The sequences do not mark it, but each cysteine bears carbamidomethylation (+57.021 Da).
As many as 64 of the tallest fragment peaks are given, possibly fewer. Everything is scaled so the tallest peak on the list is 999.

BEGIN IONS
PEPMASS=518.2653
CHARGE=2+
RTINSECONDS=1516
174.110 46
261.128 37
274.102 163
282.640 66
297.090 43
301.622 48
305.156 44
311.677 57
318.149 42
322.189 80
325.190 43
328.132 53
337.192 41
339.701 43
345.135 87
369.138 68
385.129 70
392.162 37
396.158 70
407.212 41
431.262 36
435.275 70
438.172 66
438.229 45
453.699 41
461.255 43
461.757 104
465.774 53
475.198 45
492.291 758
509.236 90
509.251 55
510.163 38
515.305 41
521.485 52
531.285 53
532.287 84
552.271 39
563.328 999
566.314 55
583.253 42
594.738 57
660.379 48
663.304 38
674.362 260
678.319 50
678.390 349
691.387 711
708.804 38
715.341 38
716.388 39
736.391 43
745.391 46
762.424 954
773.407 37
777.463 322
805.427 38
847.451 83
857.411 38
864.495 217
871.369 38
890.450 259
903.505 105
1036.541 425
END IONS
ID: SGEAQAGIFR
Assignment confidence: 99%
Other candidates: none close
PTMs: none; Share of listed intensity explained: 52%; Bonds covered: 6 of 9; From protein: Ribosomal RNA large subunit methyltransferase J (rlmJ, A0A0H3C6L3); Protein positions: 57-66; Species: Caulobacter vibrioides; Precursor neutral mass: 1034.516 Da
Peak annotations: 274.102 b3+; 305.156 y2-NH3+; 322.189 y2+; 345.135 b4+; 435.275 y3+; 492.291 y4+; 509.251 parent-H2O++; 563.328 y5+; 583.253 b7-H2O+; 674.362 y6-NH3+; 691.387 y6+; 745.391 y7-NH3+; 762.424 y7+

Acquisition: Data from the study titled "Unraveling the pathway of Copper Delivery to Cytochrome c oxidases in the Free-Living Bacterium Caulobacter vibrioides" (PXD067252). Species sampled: Caulobacter vibrioides NA1000. Sample conditions: strain: NA1000; material: whole cells. Digestion of the proteins employed trypsin. Note that the instrument was timsTOF Pro.